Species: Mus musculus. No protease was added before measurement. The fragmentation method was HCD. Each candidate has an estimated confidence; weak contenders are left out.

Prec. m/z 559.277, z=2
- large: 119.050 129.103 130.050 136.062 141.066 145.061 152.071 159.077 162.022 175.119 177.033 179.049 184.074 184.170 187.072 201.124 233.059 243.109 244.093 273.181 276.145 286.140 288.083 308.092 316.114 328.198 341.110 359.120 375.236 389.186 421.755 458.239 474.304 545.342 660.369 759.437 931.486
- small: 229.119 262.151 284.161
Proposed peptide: ADGDVDAVLSR, probability 0.99
Mods: none
Formula: C45H76N14O19
Theoretical neutral mass: 1116.5411 Da
Explained intensity: 32%
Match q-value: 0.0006
Neutral mass: 1116.539 Da
Residues whose order the peaks leave open: A1-D2
Fragment matches:
- y1, 175.119
- y2, 262.151
- y3, 375.236
- y4, 474.304
- y5, 545.342
- y6, 660.369
- y7, 759.437
- y9, 931.486
- b2, 187.072
- b3, 244.093
- b4, 359.120
- b4-H2O, 341.110
- a2, 159.077
- internal VDA, 286.140
- internal DGD, 288.083